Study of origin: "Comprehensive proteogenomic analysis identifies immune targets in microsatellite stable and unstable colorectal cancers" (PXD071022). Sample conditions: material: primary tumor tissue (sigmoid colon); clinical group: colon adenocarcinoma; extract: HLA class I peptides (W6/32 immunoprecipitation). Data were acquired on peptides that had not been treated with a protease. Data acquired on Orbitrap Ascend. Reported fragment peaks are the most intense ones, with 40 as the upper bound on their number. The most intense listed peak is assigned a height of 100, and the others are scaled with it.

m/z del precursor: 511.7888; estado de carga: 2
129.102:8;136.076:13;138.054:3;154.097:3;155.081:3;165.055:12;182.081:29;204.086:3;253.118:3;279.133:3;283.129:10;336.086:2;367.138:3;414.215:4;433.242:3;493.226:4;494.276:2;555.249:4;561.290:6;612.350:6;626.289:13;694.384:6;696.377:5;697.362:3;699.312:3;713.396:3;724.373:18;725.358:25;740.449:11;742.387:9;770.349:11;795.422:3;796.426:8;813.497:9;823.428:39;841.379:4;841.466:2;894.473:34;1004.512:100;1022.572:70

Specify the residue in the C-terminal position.
Y, that is, tyrosine.

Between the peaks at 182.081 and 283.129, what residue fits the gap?
Between the peaks lies a gap of 101.048, matching threonine (T), for which the residue mass is 101.048.

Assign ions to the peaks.
y1 = 182.081 | y2 = 283.129 | y8 = 894.473 | b4 = 414.215 | b7 = 740.449 | prec = 1022.572 | int. PMGKVV = 612.350 | immonium Y = 136.076

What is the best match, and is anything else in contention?
KPMGKVVTY
Confidence in the match: very high
Not ruled out: none

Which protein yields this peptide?
Synaptic vesicle membrane protein VAT-1 homolog (VAT1, Q99536), residues 277 to 285.

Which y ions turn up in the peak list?
y1, y2 and y8.

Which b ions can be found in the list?
b4 and b7.

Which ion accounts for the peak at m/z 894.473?
The peak at m/z 894.473 belongs to y8, i.e. the last 8 residues (PMGKVVTY), charge 1+.